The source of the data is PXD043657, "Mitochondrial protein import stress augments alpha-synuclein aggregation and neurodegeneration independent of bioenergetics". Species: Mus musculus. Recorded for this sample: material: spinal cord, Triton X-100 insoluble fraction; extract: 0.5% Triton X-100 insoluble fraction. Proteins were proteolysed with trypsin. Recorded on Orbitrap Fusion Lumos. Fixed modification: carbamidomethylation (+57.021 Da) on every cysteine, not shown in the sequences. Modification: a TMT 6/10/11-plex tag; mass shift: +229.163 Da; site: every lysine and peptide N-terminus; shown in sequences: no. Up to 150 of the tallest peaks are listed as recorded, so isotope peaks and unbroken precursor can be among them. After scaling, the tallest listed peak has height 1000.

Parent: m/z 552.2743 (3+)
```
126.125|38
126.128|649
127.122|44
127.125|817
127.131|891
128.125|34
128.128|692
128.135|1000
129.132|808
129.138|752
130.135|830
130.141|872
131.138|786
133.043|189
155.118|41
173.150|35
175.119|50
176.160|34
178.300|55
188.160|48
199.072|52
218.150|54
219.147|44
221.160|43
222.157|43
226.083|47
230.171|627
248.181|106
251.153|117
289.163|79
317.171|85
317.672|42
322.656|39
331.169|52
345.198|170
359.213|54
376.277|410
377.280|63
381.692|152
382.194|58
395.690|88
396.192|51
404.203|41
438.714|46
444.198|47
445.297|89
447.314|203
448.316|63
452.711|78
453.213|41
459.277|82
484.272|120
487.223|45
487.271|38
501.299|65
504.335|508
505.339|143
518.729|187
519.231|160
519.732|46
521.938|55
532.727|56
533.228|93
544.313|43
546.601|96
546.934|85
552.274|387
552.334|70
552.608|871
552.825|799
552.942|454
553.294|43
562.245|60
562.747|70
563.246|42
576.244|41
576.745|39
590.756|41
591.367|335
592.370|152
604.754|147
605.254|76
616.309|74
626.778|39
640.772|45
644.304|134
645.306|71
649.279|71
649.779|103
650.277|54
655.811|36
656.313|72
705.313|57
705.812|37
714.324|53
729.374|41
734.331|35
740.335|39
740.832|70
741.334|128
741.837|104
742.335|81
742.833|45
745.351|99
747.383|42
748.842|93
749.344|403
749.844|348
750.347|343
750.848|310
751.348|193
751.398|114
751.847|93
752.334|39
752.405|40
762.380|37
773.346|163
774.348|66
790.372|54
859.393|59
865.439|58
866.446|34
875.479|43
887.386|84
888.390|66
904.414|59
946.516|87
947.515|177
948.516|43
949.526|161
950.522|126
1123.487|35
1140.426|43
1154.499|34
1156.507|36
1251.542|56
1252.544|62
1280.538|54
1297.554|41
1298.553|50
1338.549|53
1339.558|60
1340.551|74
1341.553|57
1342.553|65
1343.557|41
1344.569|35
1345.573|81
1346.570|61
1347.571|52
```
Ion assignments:
mz,ion
376.277,y1 +K
447.314,y2 +A
504.335,y3 +G
591.367,y4 +S
751.398,y5 +C
865.439,y6 +N
655.811,y9²⁺ +RCE
345.198,b1 +D
501.299,b2 +R
251.153,b2²⁺
331.169,b3²⁺ +C
790.372,b4 +E
395.690,b4²⁺
904.414,b5 +N
452.711,b5²⁺
532.727,b6²⁺ +C
576.244,b7²⁺ +S
604.754,b8²⁺ +G
484.272,b2-NH3
644.304,b3-NH3
322.656,b3-NH3²⁺
773.346,b4-NH3
887.386,b5-NH3
444.198,b5-NH3²⁺
762.380,a4
546.601,p-NH3³⁺
552.274,p³⁺
133.043,immonium C(cam)
230.171,cleaved tag
126.125,reporter
126.128,reporter
127.122,reporter
127.125,reporter
127.131,reporter
128.125,reporter
128.128,reporter
128.135,reporter
129.132,reporter
129.138,reporter
130.135,reporter
130.141,reporter
131.138,reporter
377.280,y1 13C
396.192,b4²⁺ 13C
448.316,y2 13C
453.213,b5²⁺ 13C
505.339,y3 13C
546.934,p-NH3³⁺ 13C
576.745,b7²⁺ 13C
592.370,y4 13C
605.254,b8²⁺ 13C
645.306,b3-NH3 13C
752.405,y5 13C
774.348,b4-NH3 13C
866.446,y6 13C
888.390,b5-NH3 13C
Hits:
1. DRCENCSGAK, 99%
PTMs: only the fixed ones
Monoisotopic mass: 1653.7969 Da
Precursor error: +2.5 ppm
Explained intensity: 60%
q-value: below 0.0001
Order not fixed by the main ion series: none